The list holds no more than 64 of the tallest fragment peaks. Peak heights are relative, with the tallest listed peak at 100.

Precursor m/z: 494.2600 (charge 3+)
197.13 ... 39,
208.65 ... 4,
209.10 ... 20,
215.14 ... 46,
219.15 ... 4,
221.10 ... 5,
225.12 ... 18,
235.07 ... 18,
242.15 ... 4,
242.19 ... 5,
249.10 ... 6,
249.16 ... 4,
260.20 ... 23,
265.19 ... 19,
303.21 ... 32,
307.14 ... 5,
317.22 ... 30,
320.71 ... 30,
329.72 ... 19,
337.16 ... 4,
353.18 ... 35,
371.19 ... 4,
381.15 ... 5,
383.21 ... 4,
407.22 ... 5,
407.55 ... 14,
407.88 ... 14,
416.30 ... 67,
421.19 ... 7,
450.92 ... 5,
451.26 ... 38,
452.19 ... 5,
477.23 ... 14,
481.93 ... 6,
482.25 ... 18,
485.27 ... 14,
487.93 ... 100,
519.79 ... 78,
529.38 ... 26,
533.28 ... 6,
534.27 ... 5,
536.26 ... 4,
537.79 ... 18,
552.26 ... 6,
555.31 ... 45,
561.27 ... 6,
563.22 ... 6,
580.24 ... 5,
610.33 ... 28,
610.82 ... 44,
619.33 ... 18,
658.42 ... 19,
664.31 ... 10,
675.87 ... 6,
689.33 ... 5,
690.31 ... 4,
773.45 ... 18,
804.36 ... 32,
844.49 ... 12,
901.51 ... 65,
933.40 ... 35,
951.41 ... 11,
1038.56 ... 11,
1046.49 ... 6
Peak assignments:
- 303.21: y2
- 416.30: y3
- 208.65: y3++
- 529.38: y4
- 265.19: y4++
- 658.42: y5
- 329.72: y5++
- 773.45: y6
- 844.49: y7
- 901.51: y8
- 451.26: y8++
- 1038.56: y9
- 519.79: y9++
- 555.31: y10++
- 619.33: y11++
- 675.87: y12++
- 450.92: y12+++
- 371.19: b3
- 951.41: b9
- 320.71: y5-H2O++
- 610.33: y11-H2O++
- 610.82: y11-NH3++
- 225.12: b2-H2O
- 353.18: b3-H2O
- 561.27: b5-H2O
- 689.33: b7-H2O
- 690.31: b7-NH3
- 804.36: b8-H2O
- 933.40: b9-H2O
- 1046.49: b10-H2O
- 215.14: a2
- 487.93: prec-H2O+++
- 209.10: internal AH
- 242.15: internal LQ
- 242.19: internal LK
- 337.16: internal QAH
- 381.15: internal HGAD
Interpretation: ELQAHGADELLKR with an M+1 precursor, strong, 90%
Intensity explained: 76%; Source protein: Actin-related protein 2/3 complex subunit 2 (ARPC2, O15144); Order taken from the database: K12-R13

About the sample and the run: Derived from Homo sapiens. Recorded for this sample: material: exosomes (extracellular vesicles) from AML blasts; clinical group: acute myeloid leukemia; method: LC-MS/MS, Q Exactive. Enzyme: trypsin. Fragmented by HCD.